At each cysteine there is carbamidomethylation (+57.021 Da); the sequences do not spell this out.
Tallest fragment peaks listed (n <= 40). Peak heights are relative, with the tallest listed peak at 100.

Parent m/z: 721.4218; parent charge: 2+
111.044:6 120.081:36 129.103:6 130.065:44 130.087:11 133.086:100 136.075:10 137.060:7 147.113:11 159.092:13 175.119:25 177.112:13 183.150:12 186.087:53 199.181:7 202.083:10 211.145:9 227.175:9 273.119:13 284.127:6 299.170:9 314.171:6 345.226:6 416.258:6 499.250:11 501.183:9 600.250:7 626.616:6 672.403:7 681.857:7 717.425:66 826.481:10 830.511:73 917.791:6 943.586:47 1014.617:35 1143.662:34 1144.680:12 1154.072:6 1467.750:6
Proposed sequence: ANIEAILSTLQIR [near certain, 99%]
Precursor mass error: -0.7 ppm
Matched intensity: 49%
Taxon: Trypanosoma brucei
Observed mass: 1440.829 Da
Order not shown by the fragments: A1-N2, S8-L10, Q11-I12
Fragment annotation: y1+ = 175.119 | b2+ = 186.087 | int. IL-CO = 199.181 | int. IL = 227.175 | b3+ = 299.170 | int. IEA = 314.171 | y3+ = 416.258 | b5+ = 499.250 | y6+ = 717.425 | y7+ = 830.511 | y8+ = 943.586 | y9+ = 1014.617 | y10+ = 1143.662

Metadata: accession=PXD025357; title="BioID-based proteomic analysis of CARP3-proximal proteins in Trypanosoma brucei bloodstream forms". The analysed material came from Trypanosoma brucei. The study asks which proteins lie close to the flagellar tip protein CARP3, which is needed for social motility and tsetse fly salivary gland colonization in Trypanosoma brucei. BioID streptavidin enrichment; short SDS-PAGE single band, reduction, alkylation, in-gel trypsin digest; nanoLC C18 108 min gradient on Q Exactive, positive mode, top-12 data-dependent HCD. Recorded for this sample: material: cells; time: bloodstream form. Enzymatic digestion was performed using trypsin. Spectra from Q Exactive. The peak lists were processed by MaxQuant, which moves fragments of known charge to their 1+ m/z.